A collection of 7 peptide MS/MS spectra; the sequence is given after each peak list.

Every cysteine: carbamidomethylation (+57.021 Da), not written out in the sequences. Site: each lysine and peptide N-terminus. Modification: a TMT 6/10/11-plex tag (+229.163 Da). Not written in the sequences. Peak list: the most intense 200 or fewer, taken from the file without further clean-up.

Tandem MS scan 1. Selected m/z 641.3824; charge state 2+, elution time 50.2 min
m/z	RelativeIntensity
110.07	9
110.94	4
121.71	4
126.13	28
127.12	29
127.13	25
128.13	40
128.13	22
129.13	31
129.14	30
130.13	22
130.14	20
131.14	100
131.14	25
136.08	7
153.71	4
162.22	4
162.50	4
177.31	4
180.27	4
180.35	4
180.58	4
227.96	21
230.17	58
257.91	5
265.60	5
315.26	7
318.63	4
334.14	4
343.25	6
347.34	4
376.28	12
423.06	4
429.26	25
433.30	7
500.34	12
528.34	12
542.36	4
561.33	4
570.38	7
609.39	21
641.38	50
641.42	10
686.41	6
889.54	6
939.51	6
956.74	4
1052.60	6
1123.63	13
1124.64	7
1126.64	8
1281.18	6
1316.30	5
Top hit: LGQGTYGK
Estimated probability: 98%
Modified residues: only the fixed ones
Intensity explained: 72%
Protein's organism: Drosophila melanogaster
Annotation:
| m/z | ion |
|---|---|
| 126.13 | reporter ion |
| 127.12 | reporter ion |
| 127.13 | reporter ion |
| 128.13 | reporter ion |
| 128.13 | reporter ion |
| 129.13 | reporter ion |
| 129.14 | reporter ion |
| 130.13 | reporter ion |
| 130.14 | reporter ion |
| 131.14 | reporter ion |
| 131.14 | reporter ion |
| 136.08 | imm. Y |
| 230.17 | tag ion |
| 315.26 | a1+ |
| 343.25 | b1+ |
| 376.28 | y1+ |
| 433.30 | y2+ |
| 500.34 | a3+ |
| 528.34 | b3+ |
| 641.38 | prec++ |
| 686.41 | b5+ |
| 939.51 | y7+ |

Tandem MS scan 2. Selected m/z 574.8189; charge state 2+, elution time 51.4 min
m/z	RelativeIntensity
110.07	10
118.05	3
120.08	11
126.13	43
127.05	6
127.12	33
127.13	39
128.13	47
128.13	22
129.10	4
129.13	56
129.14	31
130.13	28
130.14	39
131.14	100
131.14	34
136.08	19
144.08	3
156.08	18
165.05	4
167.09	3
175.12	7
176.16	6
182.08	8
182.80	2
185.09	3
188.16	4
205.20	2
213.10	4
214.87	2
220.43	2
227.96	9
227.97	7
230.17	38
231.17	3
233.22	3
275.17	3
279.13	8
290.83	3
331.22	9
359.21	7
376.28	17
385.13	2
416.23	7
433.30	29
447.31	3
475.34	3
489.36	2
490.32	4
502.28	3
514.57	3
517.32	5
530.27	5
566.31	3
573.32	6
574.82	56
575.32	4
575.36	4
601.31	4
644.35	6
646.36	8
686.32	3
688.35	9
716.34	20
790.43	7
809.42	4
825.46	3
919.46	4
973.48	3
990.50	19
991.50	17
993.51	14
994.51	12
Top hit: EGNADGK
Estimated probability: 99%
Modified residues: only the fixed ones
Intensity explained: 72%
Protein's organism: Drosophila melanogaster
Annotation:
| m/z | ion |
|---|---|
| 126.13 | reporter ion |
| 127.12 | reporter ion |
| 127.13 | reporter ion |
| 128.13 | reporter ion |
| 128.13 | reporter ion |
| 129.13 | reporter ion |
| 129.14 | reporter ion |
| 130.13 | reporter ion |
| 130.14 | reporter ion |
| 131.14 | reporter ion |
| 131.14 | reporter ion |
| 230.17 | tag ion |
| 231.17 | tag ion isotope |
| 331.22 | a1+ |
| 359.21 | b1+ |
| 376.28 | y1+ |
| 416.23 | b2+ |
| 433.30 | y2+ |
| 502.28 | a3+ |
| 530.27 | b3+ |
| 566.31 | prec-NH3++ |
| 573.32 | a4+ |
| 574.82 | prec++ |
| 575.32 | prec++ isotope |
| 601.31 | b4+ |
| 688.35 | a5+ |
| 716.34 | b5+ |
| 790.43 | y6+ |

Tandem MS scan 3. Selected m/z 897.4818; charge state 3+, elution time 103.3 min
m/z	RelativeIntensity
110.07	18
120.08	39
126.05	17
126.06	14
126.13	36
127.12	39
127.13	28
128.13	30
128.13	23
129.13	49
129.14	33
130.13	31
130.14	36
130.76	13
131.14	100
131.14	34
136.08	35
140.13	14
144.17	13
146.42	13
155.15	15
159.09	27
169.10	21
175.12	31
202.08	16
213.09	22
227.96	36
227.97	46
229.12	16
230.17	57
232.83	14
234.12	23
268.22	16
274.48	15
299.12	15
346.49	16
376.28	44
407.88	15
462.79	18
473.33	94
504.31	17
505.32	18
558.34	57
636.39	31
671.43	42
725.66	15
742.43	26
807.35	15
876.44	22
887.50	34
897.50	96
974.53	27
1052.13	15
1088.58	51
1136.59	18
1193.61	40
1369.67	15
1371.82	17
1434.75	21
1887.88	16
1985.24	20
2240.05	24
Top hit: GGTLISESNPALQGFISWELWR
Estimated probability: 90%
Modified residues: only the fixed ones
Intensity explained: 50%
Annotation:
| m/z | ion |
|---|---|
| 120.08 | imm. F |
| 126.13 | reporter ion |
| 127.12 | reporter ion |
| 127.13 | reporter ion |
| 128.13 | reporter ion |
| 128.13 | reporter ion |
| 129.13 | reporter ion |
| 129.14 | reporter ion |
| 130.13 | reporter ion |
| 130.14 | reporter ion |
| 131.14 | reporter ion |
| 131.14 | reporter ion |
| 159.09 | imm. W |
| 175.12 | y1+ |
| 230.17 | tag ion |
| 558.34 | b4+ |
| 671.43 | b5+ |
| 876.44 | y6+ |
| 887.50 | b7+ |
| 974.53 | b8+ |
| 1088.58 | b9+ |
| 1136.59 | y8+ |
| 1193.61 | y9+ |
| 1434.75 | y11+ |

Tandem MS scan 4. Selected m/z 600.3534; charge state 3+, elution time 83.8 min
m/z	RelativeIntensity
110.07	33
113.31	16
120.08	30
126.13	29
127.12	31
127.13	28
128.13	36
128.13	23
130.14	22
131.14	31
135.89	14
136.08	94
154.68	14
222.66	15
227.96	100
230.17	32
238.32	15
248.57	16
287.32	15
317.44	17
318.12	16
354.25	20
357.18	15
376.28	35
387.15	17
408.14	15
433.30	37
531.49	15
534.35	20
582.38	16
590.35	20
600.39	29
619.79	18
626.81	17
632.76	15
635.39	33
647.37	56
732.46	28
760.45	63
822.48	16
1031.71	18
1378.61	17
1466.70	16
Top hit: NVFGLYQLTTGK
Estimated probability: 99%
Modified residues: only the fixed ones
Intensity explained: 56%
Protein's organism: Drosophila melanogaster
Annotation:
| m/z | ion |
|---|---|
| 120.08 | imm. F |
| 126.13 | reporter ion |
| 127.12 | reporter ion |
| 127.13 | reporter ion |
| 128.13 | reporter ion |
| 128.13 | reporter ion |
| 130.14 | reporter ion |
| 131.14 | reporter ion |
| 136.08 | imm. Y |
| 230.17 | tag ion |
| 376.28 | y1+ |
| 433.30 | y2+ |
| 534.35 | y3+ |
| 590.35 | b3+ |
| 635.39 | y4+ |
| 647.37 | b4+ |
| 732.46 | a5+ |
| 760.45 | b5+ |

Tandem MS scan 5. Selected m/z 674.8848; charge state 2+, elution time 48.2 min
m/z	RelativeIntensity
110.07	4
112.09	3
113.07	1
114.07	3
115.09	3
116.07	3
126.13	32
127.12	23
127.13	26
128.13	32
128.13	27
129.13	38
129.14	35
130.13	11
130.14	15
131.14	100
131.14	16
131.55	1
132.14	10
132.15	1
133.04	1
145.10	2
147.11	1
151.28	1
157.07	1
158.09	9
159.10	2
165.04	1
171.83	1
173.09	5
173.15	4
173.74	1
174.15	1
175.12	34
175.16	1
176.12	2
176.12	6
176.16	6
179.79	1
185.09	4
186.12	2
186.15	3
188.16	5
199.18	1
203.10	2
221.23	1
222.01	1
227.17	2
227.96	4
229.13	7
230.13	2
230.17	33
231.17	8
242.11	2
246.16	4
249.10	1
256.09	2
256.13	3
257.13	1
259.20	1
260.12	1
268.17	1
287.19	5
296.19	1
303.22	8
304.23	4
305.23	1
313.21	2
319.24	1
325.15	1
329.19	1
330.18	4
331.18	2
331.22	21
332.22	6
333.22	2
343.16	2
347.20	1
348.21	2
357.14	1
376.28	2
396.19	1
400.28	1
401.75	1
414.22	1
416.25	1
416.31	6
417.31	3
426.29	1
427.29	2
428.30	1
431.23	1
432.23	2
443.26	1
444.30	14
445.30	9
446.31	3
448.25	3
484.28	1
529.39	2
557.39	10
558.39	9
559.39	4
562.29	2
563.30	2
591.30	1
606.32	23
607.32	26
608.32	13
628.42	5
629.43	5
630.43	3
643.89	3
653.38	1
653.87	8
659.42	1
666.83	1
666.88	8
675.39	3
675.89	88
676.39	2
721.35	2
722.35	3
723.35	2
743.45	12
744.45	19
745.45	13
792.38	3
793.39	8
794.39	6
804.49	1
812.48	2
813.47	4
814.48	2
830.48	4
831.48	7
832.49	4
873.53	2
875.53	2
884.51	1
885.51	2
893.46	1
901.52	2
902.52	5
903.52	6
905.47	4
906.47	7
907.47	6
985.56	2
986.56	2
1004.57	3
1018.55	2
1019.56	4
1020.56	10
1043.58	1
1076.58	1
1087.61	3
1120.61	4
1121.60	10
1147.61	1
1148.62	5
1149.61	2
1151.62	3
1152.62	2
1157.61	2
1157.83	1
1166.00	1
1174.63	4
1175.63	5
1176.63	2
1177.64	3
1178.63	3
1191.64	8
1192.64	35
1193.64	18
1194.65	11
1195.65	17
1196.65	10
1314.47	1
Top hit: TLLADSATTAR
Estimated probability: 99%
Modified residues: only the fixed ones
Intensity explained: 52%
Protein's organism: Drosophila melanogaster
Annotation:
| m/z | ion |
|---|---|
| 112.09 | imm. R-NH3 |
| 126.13 | reporter ion |
| 127.12 | reporter ion |
| 127.13 | reporter ion |
| 128.13 | reporter ion |
| 128.13 | reporter ion |
| 129.13 | reporter ion |
| 129.14 | reporter ion |
| 130.13 | reporter ion |
| 130.14 | reporter ion |
| 131.14 | reporter ion |
| 131.14 | reporter ion |
| 132.14 | reporter ion isotope |
| 132.15 | reporter ion isotope |
| 158.09 | y1-NH3+ |
| 159.10 | y1-NH3+ isotope |
| 175.12 | y1+ |
| 176.12 | y1+ isotope |
| 229.13 | y2-NH3+ |
| 230.13 | y2-NH3+ isotope |
| 230.17 | tag ion |
| 231.17 | tag ion isotope |
| 242.11 | internal SAT-H2O |
| 246.16 | y2+ |
| 260.12 | internal SAT |
| 303.22 | a1+ |
| 329.19 | y3-H2O+ |
| 330.18 | y3-NH3+ |
| 331.18 | y3-NH3+ isotope |
| 331.22 | b1+ |
| 332.22 | b1+ isotope |
| 333.22 | b1+ 2nd isotope |
| 347.20 | y3+ |
| 416.31 | a2+ |
| 417.31 | a2+ isotope |
| 426.29 | b2-H2O+ |
| 431.23 | y4-NH3+ |
| 444.30 | b2+ |
| 448.25 | y4+ |
| 529.39 | a3+ |
| 557.39 | b3+ |
| 606.32 | y6+ |
| 628.42 | b4+ |
| 721.35 | y7+ |
| 743.45 | b5+ |
| 792.38 | y8+ |
| 812.48 | b6-H2O+ |
| 830.48 | b6+ |
| 873.53 | a7+ |
| 901.52 | b7+ |
| 905.47 | y9+ |
| 1018.55 | y10+ |

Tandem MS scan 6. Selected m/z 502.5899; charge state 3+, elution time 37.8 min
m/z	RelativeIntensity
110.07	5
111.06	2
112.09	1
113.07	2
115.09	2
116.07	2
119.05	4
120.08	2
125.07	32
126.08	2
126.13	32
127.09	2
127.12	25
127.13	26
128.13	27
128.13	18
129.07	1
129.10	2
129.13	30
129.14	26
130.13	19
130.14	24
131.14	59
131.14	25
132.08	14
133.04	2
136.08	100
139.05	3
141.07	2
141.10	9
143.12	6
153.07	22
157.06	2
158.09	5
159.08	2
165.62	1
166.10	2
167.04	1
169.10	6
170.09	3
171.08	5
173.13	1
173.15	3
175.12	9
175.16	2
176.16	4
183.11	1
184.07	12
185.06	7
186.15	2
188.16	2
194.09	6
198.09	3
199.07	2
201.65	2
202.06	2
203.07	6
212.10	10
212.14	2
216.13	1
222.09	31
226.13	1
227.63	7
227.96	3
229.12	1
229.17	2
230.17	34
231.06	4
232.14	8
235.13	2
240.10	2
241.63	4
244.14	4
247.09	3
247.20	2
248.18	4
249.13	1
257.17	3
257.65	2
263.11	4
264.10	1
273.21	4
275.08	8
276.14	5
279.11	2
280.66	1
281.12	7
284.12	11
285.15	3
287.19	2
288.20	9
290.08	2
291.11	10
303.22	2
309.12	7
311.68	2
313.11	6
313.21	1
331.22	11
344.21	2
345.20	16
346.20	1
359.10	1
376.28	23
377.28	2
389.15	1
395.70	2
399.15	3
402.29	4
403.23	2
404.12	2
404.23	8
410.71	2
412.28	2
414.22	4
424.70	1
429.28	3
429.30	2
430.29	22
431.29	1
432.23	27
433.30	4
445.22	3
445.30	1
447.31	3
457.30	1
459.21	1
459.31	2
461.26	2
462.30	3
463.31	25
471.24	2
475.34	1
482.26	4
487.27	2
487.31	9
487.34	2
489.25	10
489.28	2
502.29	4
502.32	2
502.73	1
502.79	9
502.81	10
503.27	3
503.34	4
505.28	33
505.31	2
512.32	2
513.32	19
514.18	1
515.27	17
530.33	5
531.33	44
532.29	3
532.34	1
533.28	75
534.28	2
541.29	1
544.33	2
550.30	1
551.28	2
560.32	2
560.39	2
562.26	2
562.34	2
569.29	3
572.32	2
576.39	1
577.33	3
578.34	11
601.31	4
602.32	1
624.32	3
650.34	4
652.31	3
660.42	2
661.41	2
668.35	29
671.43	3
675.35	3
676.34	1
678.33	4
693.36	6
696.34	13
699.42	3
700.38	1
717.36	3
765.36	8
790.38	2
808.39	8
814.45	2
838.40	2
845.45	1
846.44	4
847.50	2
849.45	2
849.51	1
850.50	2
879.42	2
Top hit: DHSVYLTNDGR
Estimated probability: 99%
Modified residues: only the fixed ones
Intensity explained: 36%
Annotation:
| m/z | ion |
|---|---|
| 110.07 | imm. H |
| 112.09 | imm. R-NH3 |
| 126.13 | reporter ion |
| 127.12 | reporter ion |
| 127.13 | reporter ion |
| 128.13 | reporter ion |
| 128.13 | reporter ion |
| 129.13 | reporter ion |
| 129.14 | reporter ion |
| 130.13 | reporter ion |
| 130.14 | reporter ion |
| 131.14 | reporter ion |
| 131.14 | reporter ion |
| 136.08 | imm. Y |
| 158.09 | y1-NH3+ |
| 175.12 | y1+ |
| 230.17 | tag ion |
| 232.14 | y2+ |
| 241.63 | b2++ |
| 276.14 | b3-H2O++ |
| 285.15 | b3++ |
| 345.20 | b1+ |
| 346.20 | b1+ isotope |
| 482.26 | b2+ |
| 541.29 | a3+ |
| 551.28 | b3-H2O+ |
| 562.26 | y5+ |
| 569.29 | b3+ |
| 675.35 | y6+ |
| 838.40 | y7+ |

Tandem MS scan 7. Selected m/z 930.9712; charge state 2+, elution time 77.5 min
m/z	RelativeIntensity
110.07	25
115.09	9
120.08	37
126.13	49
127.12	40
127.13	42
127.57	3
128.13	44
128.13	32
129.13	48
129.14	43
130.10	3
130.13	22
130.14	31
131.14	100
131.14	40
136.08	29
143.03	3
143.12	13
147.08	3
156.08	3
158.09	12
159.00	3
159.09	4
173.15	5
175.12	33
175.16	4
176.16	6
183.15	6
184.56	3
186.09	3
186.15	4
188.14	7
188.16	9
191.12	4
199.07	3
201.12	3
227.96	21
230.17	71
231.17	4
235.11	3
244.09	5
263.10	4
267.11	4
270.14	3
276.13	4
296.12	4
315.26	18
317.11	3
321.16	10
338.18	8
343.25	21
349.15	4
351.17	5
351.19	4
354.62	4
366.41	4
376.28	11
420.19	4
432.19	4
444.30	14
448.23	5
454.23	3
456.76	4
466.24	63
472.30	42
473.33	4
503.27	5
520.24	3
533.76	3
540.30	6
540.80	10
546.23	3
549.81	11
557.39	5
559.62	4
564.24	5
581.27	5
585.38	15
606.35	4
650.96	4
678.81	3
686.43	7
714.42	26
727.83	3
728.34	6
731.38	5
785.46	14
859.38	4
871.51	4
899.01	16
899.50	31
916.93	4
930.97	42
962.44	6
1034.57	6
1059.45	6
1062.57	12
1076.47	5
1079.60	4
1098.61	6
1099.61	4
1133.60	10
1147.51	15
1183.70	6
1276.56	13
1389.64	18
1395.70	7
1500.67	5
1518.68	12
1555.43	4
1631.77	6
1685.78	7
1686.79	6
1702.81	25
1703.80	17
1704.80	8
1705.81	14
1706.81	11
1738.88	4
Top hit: LEIEANYAFDQYR
Estimated probability: 99%
Modified residues: only the fixed ones
Intensity explained: 74%
Protein's organism: Drosophila melanogaster
Annotation:
| m/z | ion |
|---|---|
| 120.08 | imm. F |
| 126.13 | reporter ion |
| 127.12 | reporter ion |
| 127.13 | reporter ion |
| 128.13 | reporter ion |
| 128.13 | reporter ion |
| 129.13 | reporter ion |
| 129.14 | reporter ion |
| 130.13 | reporter ion |
| 130.14 | reporter ion |
| 131.14 | reporter ion |
| 131.14 | reporter ion |
| 136.08 | imm. Y |
| 158.09 | y1-NH3+ |
| 175.12 | y1+ |
| 186.09 | internal AN |
| 230.17 | tag ion |
| 231.17 | tag ion isotope |
| 235.11 | internal YA |
| 244.09 | internal DQ |
| 263.10 | internal FD |
| 315.26 | a1+ |
| 321.16 | y2-NH3+ |
| 338.18 | y2+ |
| 343.25 | b1+ |
| 349.15 | internal ANY |
| 420.19 | internal ANYA |
| 444.30 | a2+ |
| 448.23 | y3-H2O+ |
| 466.24 | y3+ |
| 472.30 | b2+ |
| 557.39 | a3+ |
| 564.24 | y4-NH3+ |
| 581.27 | y4+ |
| 585.38 | b3+ |
| 686.43 | a4+ |
| 714.42 | b4+ |
| 728.34 | y5+ |
| 785.46 | b5+ |
| 871.51 | a6+ |
| 899.50 | b6+ |
| 930.97 | prec++ |
| 962.44 | y7+ |
| 1034.57 | a7+ |
| 1059.45 | y8-NH3+ |
| 1062.57 | b7+ |
| 1076.47 | y8+ |
| 1133.60 | b8+ |
| 1147.51 | y9+ |
| 1276.56 | y10+ |
| 1389.64 | y11+ |
| 1395.70 | b10+ |
| 1500.67 | y12-H2O+ |
| 1518.68 | y12+ |

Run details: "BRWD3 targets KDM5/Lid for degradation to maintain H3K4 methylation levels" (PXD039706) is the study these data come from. Sample source (organism): Drosophila melanogaster. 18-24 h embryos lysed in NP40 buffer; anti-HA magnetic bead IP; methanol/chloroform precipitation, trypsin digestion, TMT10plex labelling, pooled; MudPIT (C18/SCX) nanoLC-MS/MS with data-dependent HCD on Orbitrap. The sample: material: embryos; time: 18-24 h after egg laying; extract: anti-HA immunoprecipitation; mixed conditions: BRWD3-HA IP and Oregon-R control IP, 3 replicates each. Digest: trypsin. Peptides were fragmented with HCD and the spectra were recorded on Orbitrap Fusion.